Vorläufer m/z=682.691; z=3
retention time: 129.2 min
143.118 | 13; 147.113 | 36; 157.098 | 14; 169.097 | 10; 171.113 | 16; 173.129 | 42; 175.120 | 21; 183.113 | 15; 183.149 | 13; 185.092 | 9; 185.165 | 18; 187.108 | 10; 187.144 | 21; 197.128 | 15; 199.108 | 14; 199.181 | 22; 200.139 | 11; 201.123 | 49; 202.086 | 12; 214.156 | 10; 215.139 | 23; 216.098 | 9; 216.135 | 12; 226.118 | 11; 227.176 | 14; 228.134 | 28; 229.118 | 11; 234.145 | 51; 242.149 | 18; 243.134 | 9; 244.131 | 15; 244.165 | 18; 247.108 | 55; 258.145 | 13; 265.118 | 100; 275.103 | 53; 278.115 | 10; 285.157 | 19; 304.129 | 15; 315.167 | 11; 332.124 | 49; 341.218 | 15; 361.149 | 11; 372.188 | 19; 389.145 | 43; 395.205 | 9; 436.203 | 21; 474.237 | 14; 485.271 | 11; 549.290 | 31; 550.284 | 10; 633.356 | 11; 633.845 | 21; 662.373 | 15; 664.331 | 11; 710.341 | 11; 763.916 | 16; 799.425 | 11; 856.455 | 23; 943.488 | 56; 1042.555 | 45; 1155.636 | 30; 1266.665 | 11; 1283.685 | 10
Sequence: EYGGLSGVQLVSGHILSDSK (prob. 99%)
Modifications: none; Molecular formula: C89H144N24O31; Theoretical neutral mass: 2045.0429 Da; Bonds covered: 12 of 19; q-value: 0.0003; Protein match: D-aspartate oxidase 3 (ddo-3, O01739); Observed mass: 2045.051 Da; Order not shown by the fragments: E1-L5, S6-V8, S17-D18
Fragment annotation:
internal GL-CO: 143.12
y1: 147.11
internal GV: 157.10
internal VS-H2O: 169.10
internal GL: 171.11
internal LS-CO: 173.13
internal LS-H2O: 183.11
internal VS: 187.11
internal IL-CO: 199.18
internal VQ-CO: 200.14
internal LS: 201.12
internal QL-CO: 214.16
y2-H2O: 216.14
internal SGV-H2O: 226.12
internal IL: 227.18
internal VQ: 228.13
y2: 234.15
internal QL: 242.15
internal SGV: 244.13
internal GLS: 258.15
a2: 265.12
b2-H2O: 275.10
internal YGG: 278.12
internal GVQ: 285.16
internal GGLS: 315.17
b3-H2O: 332.12
internal VQL: 341.22
internal SGVQ: 372.19
b4-H2O: 389.15
internal SGHI: 395.21
y4: 436.20
y5: 549.29
y12-H2O++: 633.36
y12-NH3++: 633.85
y6: 662.37
y15++: 763.92
y7: 799.43
y8: 856.46
y9: 943.49
y10: 1042.56
y11: 1155.64
y12-NH3: 1266.67
y12: 1283.69

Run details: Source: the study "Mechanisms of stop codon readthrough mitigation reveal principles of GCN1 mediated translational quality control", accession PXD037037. Organisms in this study: Caenorhabditis elegans and Homo sapiens. Digestion protease: trypsin. MS2 spectra: HCD, acquired on Q Exactive HF.